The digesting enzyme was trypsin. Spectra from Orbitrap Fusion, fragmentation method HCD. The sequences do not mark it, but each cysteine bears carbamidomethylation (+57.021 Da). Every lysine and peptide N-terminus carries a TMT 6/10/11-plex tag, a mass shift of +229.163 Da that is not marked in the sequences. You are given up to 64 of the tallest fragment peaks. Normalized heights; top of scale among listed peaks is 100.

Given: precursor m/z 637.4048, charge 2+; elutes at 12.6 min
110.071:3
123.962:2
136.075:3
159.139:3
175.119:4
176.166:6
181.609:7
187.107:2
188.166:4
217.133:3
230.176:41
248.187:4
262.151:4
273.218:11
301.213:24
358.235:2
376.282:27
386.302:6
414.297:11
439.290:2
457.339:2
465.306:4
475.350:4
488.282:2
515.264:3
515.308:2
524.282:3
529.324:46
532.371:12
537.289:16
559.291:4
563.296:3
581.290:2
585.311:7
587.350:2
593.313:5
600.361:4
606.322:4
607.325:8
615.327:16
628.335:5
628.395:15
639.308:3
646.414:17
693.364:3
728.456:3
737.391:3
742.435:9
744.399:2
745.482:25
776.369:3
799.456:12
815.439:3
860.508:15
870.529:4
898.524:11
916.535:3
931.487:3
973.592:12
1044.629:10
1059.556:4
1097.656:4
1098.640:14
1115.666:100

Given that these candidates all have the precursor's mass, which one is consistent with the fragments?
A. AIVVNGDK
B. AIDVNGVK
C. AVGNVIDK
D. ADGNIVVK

Which one? B, AIDVNGVK.

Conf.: confident
Ions assigned: 273.218 = a1; 301.213 = b1; 376.282 = y1; 386.302 = a2; 414.297 = b2; 457.339 = y2-H2O; 475.350 = y2; 529.324 = b3; 532.371 = y3; 628.395 = b4; 646.414 = y4; 728.456 = y5-NH3; 742.435 = b5; 745.482 = y5; 799.456 = b6; 860.508 = y6; 870.529 = a7; 898.524 = b7; 973.592 = y7